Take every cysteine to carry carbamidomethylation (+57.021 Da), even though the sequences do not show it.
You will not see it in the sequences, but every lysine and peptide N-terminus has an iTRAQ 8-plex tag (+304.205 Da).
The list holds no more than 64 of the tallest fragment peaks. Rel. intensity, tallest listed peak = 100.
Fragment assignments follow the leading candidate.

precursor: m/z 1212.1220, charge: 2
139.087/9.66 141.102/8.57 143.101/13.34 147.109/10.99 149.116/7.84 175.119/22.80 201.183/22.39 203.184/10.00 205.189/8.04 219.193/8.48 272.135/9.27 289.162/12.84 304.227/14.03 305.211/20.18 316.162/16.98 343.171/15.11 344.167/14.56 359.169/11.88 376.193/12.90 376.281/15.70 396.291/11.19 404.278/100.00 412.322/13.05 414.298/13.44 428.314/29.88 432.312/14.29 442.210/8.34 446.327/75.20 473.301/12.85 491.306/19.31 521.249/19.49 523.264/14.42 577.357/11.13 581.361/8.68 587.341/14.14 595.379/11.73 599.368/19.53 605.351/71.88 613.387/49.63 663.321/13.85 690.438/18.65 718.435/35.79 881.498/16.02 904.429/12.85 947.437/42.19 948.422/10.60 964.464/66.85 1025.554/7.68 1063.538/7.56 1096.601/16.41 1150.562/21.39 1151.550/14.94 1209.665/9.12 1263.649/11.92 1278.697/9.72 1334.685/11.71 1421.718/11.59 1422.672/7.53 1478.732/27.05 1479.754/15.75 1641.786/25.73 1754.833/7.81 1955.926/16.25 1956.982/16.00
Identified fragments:
| m/z | ion |
|---|---|
| 175.119 | y1 +R |
| 289.162 | y2 +N |
| 376.193 | y3 +S |
| 523.264 | y4 +F |
| 404.278 | b1 +V |
| 491.306 | b2 +S |
| 605.351 | b3 +N |
| 718.435 | b4 +L |
| 881.498 | b5 +Y |
| 1025.554 | b7 +GS |
| 1096.601 | b8 +A |
| 1209.665 | b9 +L |
| 272.135 | y2-NH3 |
| 359.169 | y3-NH3 |
| 663.321 | y6-CH4SO |
| 964.464 | y9-CH4SO |
| 1150.562 | y11-CH4SO |
| 1263.649 | y12-CH4SO |
| 1334.685 | y13-CH4SO |
| 1421.718 | y14-CH4SO |
| 1478.732 | y15-CH4SO |
| 1641.786 | y16-CH4SO |
| 473.301 | b2-H2O |
| 587.341 | b3-H2O |
| 1278.697 | b10-H2O |
| 376.281 | a1 |
| 577.357 | a3 |
| 690.438 | a4 |
| 305.211 | tag ion |
Top hit: VSNLYGSALSVPGFGM[Oxidation]FSNR
P(correct): 98%
Not ruled out: none close
Calculated mass: 2422.2258 Da | Precursor mass error: +1.5 ppm | Matched intensity: 53% | Bond coverage: 12 of 19 | Taxon: Phaeodactylum tricornutum | Neutral mass: 2422.229 Da

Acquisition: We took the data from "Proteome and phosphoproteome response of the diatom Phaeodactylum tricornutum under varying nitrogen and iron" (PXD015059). The sample under study is from Phaeodactylum tricornutum. Sample details: material: cells. The protease here was trypsin. The mass spectrometer was LTQ Orbitrap Velos.